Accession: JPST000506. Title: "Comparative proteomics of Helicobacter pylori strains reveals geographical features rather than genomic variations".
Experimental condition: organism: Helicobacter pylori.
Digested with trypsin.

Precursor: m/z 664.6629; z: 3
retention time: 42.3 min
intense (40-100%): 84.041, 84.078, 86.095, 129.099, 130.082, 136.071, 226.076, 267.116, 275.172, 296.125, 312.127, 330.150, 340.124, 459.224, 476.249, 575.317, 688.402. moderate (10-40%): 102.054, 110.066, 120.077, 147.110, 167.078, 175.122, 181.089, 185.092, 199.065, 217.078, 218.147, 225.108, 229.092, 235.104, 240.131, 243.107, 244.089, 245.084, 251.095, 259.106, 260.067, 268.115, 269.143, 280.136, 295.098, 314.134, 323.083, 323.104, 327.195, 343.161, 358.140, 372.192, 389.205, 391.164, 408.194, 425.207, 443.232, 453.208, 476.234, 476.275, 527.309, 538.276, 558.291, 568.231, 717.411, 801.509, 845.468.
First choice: ENNLDYEPSEILVSNGAK
Conf.: very high, 99%
Also possible: none
Formula: C85H134N22O33 | Error: +9.3 ppm | Bond coverage: 10 of 17 | Neutral mass: 1990.967 Da
Peak annotations:
  84.078 Imm-K-NH3
  86.095 Imm-L/I
  102.054 a1
  130.082 y1-NH3
  147.110 y1
  185.092 int PS
  217.078 int SE
  218.147 y2
  226.076 b2-H2O
  229.092 int NN
  243.107 int NGA
  244.089 b2
  259.106 int SNG
  275.172 y3
  296.125 int EPS-H2O
  314.134 int EPS
  330.150 a3
  340.124 b3-H2O
  343.161 int NLD
  358.140 b3
  372.192 y4-NH3
  389.205 y4
  453.208 b4-H2O
  459.224 y5-NH3
  476.249 y5
  558.291 y6-NH3
  568.231 b5-H2O
  575.317 y6
  688.402 y7
  801.509 y8